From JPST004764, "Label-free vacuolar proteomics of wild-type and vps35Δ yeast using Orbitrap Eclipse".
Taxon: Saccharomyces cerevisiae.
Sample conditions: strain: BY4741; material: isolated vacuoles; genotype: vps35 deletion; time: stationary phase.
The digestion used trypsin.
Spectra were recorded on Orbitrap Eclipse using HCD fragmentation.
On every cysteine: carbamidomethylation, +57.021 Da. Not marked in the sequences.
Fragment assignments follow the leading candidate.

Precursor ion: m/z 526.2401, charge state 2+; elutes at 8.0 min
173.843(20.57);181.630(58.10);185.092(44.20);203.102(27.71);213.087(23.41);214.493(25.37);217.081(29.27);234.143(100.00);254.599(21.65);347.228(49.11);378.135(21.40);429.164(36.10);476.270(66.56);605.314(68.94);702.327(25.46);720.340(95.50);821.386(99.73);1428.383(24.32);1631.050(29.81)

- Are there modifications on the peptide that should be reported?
  Nope.

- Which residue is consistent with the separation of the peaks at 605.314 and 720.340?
  The observed gap, 115.026, agrees with the residue mass of aspartate (D), 115.027.

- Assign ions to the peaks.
  y2 +SK 234.143 | y3 +I 347.228 | y4 +E 476.270 | y5 +E 605.314 | y6 +D 720.340 | y7 +T 821.386 | y6-H2O 702.327 | b2-H2O 213.087 | b4-H2O 429.164 | a2 203.102 | int(TD) 217.081

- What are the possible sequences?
  ETTDEEISK
Certainty: high
Could also be: none in contention

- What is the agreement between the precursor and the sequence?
  Theoretical m/z 526.2431; mass error -5.8 ppm.

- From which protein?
  Uncharacterized protein MRP8 (MRP8, P35719), residues 179 to 187.